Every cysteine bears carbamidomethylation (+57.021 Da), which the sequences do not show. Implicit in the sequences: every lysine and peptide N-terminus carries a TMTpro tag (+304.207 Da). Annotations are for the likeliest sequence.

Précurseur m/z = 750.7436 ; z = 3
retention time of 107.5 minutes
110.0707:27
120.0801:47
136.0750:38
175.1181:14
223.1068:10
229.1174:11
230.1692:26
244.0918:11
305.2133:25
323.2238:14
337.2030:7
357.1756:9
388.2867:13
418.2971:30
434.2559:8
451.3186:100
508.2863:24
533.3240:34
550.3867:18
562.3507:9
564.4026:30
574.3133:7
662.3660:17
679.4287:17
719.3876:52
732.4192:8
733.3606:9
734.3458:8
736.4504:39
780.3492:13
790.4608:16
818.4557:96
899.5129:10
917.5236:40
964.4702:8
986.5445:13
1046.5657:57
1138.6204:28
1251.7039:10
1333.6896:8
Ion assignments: immonium F = 120.0801 | immonium Y = 136.0750 | int(VE) = 229.1174 | cleaved tag = 305.2133 | b(1) = 418.2971 | y(1) = 451.3186 | b(2) = 533.3240 | y(2) = 564.4026 | b(3) = 662.3660 | y(3) = 679.4287 | b(4) = 719.3876 | y(4) = 736.4504 | a(5) = 790.4608 | b(5) = 818.4557 | y(5) = 899.5129 | b(6) = 917.5236 | y(6) = 986.5445 | b(7) = 1046.5657 | y(9) = 1333.6896
Putative peptide: LN[Deamidated]EGVVEFASYGDLK
Confidence in the match: very high, 99%
Chemical formula: C90[13C]14H162N18[15N]4O32
Calculated monoisotopic mass: 2249.2077 Da
Intensity explained: 71%
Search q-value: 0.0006
Protein match: Serine/arginine-rich splicing factor 5 (Srsf5, O35326)
Organism: Mus musculus
Measured neutral mass: 2249.209 Da

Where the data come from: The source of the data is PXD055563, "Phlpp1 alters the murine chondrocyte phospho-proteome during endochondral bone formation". Source species: Mus musculus. Sample details: material: chondrocytes; extract: total protein (unenriched); fraction: 11. Digestion: trypsin. Tandem mass spectra were obtained on Orbitrap Fusion Lumos.